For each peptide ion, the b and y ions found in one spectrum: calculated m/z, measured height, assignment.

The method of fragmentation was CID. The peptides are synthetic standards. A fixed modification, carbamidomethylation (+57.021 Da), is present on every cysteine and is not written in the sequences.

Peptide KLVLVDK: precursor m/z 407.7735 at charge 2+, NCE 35
147.113  13.5 "y1"
242.186  5.5 "b2"
262.140  9.7 "y2"
277.207  0.1 "b5(2+)"
334.721  0.1 "b6(2+)"
341.255  4.9 "b3"
343.726  0.9 "y6(2+)"
361.208  8.1 "y3"
454.339  3.7 "b4"
474.292  16.7 "y4"
553.407  10.1 "b5"
573.361  72.8 "y5"
668.434  26.7 "b6"
686.445  100.0 "y6"

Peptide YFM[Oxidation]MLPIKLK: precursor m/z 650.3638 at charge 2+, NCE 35
260.197  4.6 "y2"
311.139  8.1 "b2"
356.260  0.6 "y6(2+)"
388.292  7.9 "y3"
421.780  1.4 "y7(2+)"
458.174  26.4 "b3"
495.298  65.5 "y8(2+)"
501.376  9.9 "y4"
568.832  18.5 "y9(2+)"
577.311  5.8 "b9(2+)"
589.215  15.0 "b4"
598.429  100.0 "y5"
702.299  31.2 "b5"
711.513  28.7 "y6"
799.352  5.0 "b6"
842.553  47.7 "y7"
912.436  8.3 "b7"
989.589  34.4 "y8"
1040.531  2.8 "b8"
1136.657  1.7 "y9"
1153.615  13.2 "b9"

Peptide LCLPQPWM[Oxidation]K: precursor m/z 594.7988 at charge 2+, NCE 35
274.122  32.2 "b2"
294.148  1.3 "y2"
353.173  0.1 "y5(2+)"
387.206  31.2 "b3"
401.699  1.2 "y6(2+)"
458.241  4.7 "y7(2+)"
480.228  0.8 "y3"
484.259  0.8 "b4"
538.257  6.1 "y8(2+)"
577.280  33.7 "y4"
612.317  16.8 "b5"
705.339  1.7 "y5"
709.370  0.8 "b6"
802.392  100.0 "y6"
895.449  1.6 "b7"
915.476  38.4 "y7"
1042.485  5.8 "b8"
1075.506  0.8 "y8"

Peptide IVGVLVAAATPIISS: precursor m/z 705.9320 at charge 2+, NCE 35
213.160  1.6 "b2"
270.181  3.9 "b3"
306.166  5.9 "y3"
369.250  6.6 "b4"
419.250  0.6 "y4"
482.334  12.5 "b5"
516.303  75.0 "y5"
581.402  49.6 "b6"
617.350  98.1 "y6"
652.439  50.9 "b7"
688.388  72.3 "y7"
723.476  31.4 "b8"
759.425  40.8 "y8"
794.513  100.0 "b9"
830.462  47.2 "y9"
895.561  69.9 "b10"
929.530  23.3 "y10"
992.614  0.7 "b11"
1042.614  5.6 "y11"
1105.698  39.6 "b12"
1141.683  1.4 "y12"
1198.704  1.8 "y13"
1218.782  62.1 "b13"
1297.773  0.4 "y14"
1305.814  0.4 "b14"

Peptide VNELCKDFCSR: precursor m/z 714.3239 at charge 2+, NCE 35
214.119  5.4 "b2"
262.151  5.5 "y2"
343.161  21.6 "b3"
406.690  2.0 "y6(2+)"
422.182  13.1 "y3"
430.203  0.5 "b7(2+)"
456.245  8.5 "b4"
486.705  13.7 "y7(2+)"
543.247  21.1 "y8(2+)"
569.250  73.8 "y4"
607.768  33.8 "y9(2+)"
616.276  7.3 "b5"
627.268  1.6 "b10(2+)"
664.790  61.9 "y10(2+)"
684.277  76.1 "y5"
744.371  4.3 "b6"
812.372  51.7 "y6"
859.398  34.1 "b7"
972.403  100.0 "y7"
1006.466  7.9 "b8"
1085.487  36.9 "y8"
1166.497  4.0 "b9"
1214.529  13.2 "y9"
1253.529  3.8 "b10"
1328.572  0.7 "y10"

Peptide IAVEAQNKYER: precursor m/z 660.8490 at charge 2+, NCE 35
284.197  6.4 "b3"
304.162  5.1 "y2"
355.185  1.4 "y5(2+)"
413.239  6.2 "b4"
454.733  19.0 "y7(2+)"
467.225  28.2 "y3"
484.277  3.8 "b5"
519.254  24.2 "y8(2+)"
568.788  100.0 "y9(2+)"
573.793  1.3 "b10(2+)"
595.320  15.1 "y4"
604.307  44.0 "y10(2+)"
612.335  5.1 "b6"
709.363  28.3 "y5"
726.378  4.8 "b7"
837.421  28.5 "y6"
854.473  3.8 "b8"
908.458  53.6 "y7"
1017.536  4.2 "b9"
1037.501  41.9 "y8"
1136.569  9.8 "y9"
1146.579  12.9 "b10"
1207.607  1.3 "y10"

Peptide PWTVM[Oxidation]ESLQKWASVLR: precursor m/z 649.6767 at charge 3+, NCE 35
273.174  0.8 "y5(2+)"
284.139  12.4 "b2"
288.203  1.2 "y2"
366.214  2.7 "y6(2+)"
385.187  4.2 "b3"
387.271  1.6 "y3"
430.261  5.3 "y7(2+)"
474.303  11.8 "y4"
484.255  3.2 "b4"
494.290  1.7 "y8(2+)"
545.341  20.4 "y5"
594.348  20.1 "y10(2+)"
631.291  85.9 "b5"
701.845  2.8 "b11(2+)"
731.420  26.2 "y6"
732.387  24.5 "y12(2+)"
737.363  3.3 "b12(2+)"
760.333  6.8 "b6"
780.879  0.7 "b13(2+)"
781.922  18.6 "y13(2+)"
830.414  2.3 "b14(2+)"
832.445  100.0 "y14(2+)"
847.365  2.9 "b7"
859.515  7.6 "y7"
886.956  1.7 "b15(2+)"
925.485  26.7 "y15(2+)"
960.450  2.1 "b8"
987.573  2.2 "y8"
1088.508  5.1 "b9"
1100.657  0.3 "y9"
1187.690  0.7 "y10"
1216.603  1.9 "b10"
1402.682  0.2 "b11"
1473.719  0.1 "b12"